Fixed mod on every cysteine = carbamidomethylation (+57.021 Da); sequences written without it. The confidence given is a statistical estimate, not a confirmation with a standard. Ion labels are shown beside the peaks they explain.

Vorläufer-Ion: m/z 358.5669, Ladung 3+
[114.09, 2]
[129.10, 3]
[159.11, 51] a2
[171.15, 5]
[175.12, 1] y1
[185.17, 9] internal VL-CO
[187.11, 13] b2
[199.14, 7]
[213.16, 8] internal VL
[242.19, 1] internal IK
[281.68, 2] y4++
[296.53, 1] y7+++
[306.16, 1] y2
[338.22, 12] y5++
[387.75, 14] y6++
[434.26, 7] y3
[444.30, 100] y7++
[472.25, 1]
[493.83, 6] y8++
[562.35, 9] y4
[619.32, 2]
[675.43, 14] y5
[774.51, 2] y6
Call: SVLVIKKMR
How sure: 99%
Runners-up: n/a
Modifications: none
Formula: C48H92N14O11S
Calculated mass: 1072.6791 Da
Mass error: -0.2 ppm
Bonds covered: 8 of 8
Source protein: NAD kinase (NADK, O95544)
Taxon: Homo sapiens
Observed mass: 1072.679 Da

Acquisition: The analysed material came from Homo sapiens. The protein sample was treated with trypsin for digestion. The fragmentation method was HCD.